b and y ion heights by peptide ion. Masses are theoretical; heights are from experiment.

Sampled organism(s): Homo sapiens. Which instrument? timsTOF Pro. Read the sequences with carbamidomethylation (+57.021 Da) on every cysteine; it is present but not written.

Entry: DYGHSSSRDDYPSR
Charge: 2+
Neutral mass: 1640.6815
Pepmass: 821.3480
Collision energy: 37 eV
522.27 / 80 (y4)
560.21 / 92 (b5)
637.29 / 80 (y5)
995.45 / 100 (y8)
1005.40 / 67 (b9)
1120.43 / 79 (b10)
1283.49 / 41 (b11)
1467.58 / 15 (b13)

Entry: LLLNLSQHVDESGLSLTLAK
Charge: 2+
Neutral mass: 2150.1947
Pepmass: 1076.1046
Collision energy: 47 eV
331.23 / 94 (y3)
340.26 / 51 (b3)
432.28 / 100 (y4)
454.30 / 40 (b4)
545.37 / 55 (y5)
567.39 / 56 (b5)
632.40 / 80 (y6)
654.42 / 26 (b6)
745.48 / 74 (y7)
782.48 / 49 (b7)
802.50 / 30 (y8)
889.54 / 42 (y9)
919.54 / 53 (b8)
1018.58 / 11 (y10)
1018.60 / 62 (b9)
1133.60 / 62 (y11)
1133.63 / 14 (b10)
1232.67 / 61 (y12)
1262.67 / 11 (b11)
1369.73 / 26 (y13)
1406.73 / 74 (b13)

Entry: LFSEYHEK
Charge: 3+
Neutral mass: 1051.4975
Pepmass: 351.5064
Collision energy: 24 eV
276.16 / 18 (y2)
348.19 / 20 (b3)
413.21 / 100 (y3)
576.28 / 20 (y4)
705.32 / 28 (y5)
792.35 / 19 (y6)

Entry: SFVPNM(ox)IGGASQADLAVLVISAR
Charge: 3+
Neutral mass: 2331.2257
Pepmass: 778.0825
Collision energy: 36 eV
235.11 / 38 (b2)
333.19 / 21 (y3)
334.18 / 21 (b3)
446.27 / 38 (y4)
545.34 / 37 (y5)
658.42 / 100 (y6)
671.89 / 13 (y13++)
692.31 / 7 (b6)
757.49 / 32 (y7)
764.43 / 31 (y16++)
805.39 / 19 (b7)
828.53 / 23 (y8)
862.41 / 22 (b8)
919.43 / 30 (b9)
941.61 / 11 (y9)
951.51 / 16 (y19++)
990.47 / 10 (b10)
1000.04 / 17 (y20++)
1056.64 / 19 (y10)
1077.50 / 9 (b11)
1127.68 / 9 (y11)

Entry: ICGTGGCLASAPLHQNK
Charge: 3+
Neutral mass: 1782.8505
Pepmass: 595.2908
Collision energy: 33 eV
261.16 / 10 (y2)
274.12 / 48 (b2)
331.14 / 36 (b3)
368.71 / 80 (y6++)
389.21 / 81 (y3)
404.23 / 57 (y7++)
447.74 / 90 (y8++)
483.26 / 76 (y9++)
489.21 / 12 (b5)
526.27 / 56 (y4)
539.80 / 88 (y10++)
546.23 / 87 (b6)
639.36 / 42 (y5)
648.33 / 41 (y12++)
676.84 / 63 (y13++)
706.26 / 41 (b7)
727.36 / 51 (y14++)
736.41 / 100 (y6)
755.88 / 88 (y15++)
807.45 / 97 (y7)
819.35 / 25 (b8)
819.38 / 63 (b16++)
835.89 / 88 (y16++)
894.48 / 83 (y8)
965.52 / 88 (y9)
977.42 / 27 (b10)
1078.60 / 12 (y10)
1238.63 / 26 (y11)

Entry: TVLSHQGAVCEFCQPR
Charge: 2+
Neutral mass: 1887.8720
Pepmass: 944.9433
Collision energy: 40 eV
401.24 / 51 (b4)
538.30 / 25 (b5)
560.26 / 32 (y4)
666.36 / 15 (b6)
707.33 / 34 (y5)
723.38 / 47 (b7)
794.42 / 52 (b8)
836.37 / 100 (y6)
893.48 / 56 (b9)
996.40 / 14 (y7)
1223.53 / 13 (y10)
1351.59 / 16 (y11)
1488.65 / 52 (y12)

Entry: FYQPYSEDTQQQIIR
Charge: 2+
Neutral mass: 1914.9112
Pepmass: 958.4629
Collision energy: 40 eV
288.20 / 72 (y2)
311.14 / 62 (b2)
401.29 / 72 (y3)
439.20 / 93 (b3)
529.35 / 76 (y4)
536.25 / 74 (b4)
657.40 / 85 (y5)
699.31 / 90 (b5)
785.46 / 35 (y6)
786.35 / 15 (b6)
886.51 / 57 (y7)
915.39 / 32 (b7)
1001.54 / 87 (y8)
1030.42 / 15 (b8)
1130.58 / 100 (y9)
1217.61 / 62 (y10)
1380.68 / 15 (y11)
1477.73 / 35 (y12)

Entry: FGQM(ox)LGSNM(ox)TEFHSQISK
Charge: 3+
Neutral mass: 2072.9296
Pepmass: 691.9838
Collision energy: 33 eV
205.10 / 40 (b2)
234.14 / 46 (y2)
333.16 / 52 (b3)
347.23 / 69 (y3)
350.19 / 33 (y6++)
423.73 / 31 (y7++)
475.29 / 25 (y4)
480.19 / 64 (b4)
488.25 / 14 (y8++)
538.77 / 63 (y9++)
562.32 / 100 (y5)
593.28 / 36 (b5)
612.29 / 25 (y10++)
650.30 / 24 (b6)
669.31 / 62 (y11++)
699.38 / 28 (y6)
712.83 / 49 (y12++)
737.33 / 36 (b7)
741.34 / 83 (y13++)
756.82 / 22 (b13++)
797.88 / 62 (y14++)
800.33 / 11 (b14++)
846.45 / 62 (y7)
851.37 / 36 (b8)
864.36 / 26 (b15++)
871.40 / 33 (y15++)
935.43 / 53 (y16++)
963.94 / 25 (y17++)
964.42 / 47 (b17++)
975.49 / 49 (y8)
998.41 / 25 (b9)
1076.54 / 34 (y9)
1099.45 / 12 (b10)
1375.57 / 16 (b12)
1481.67 / 14 (y13)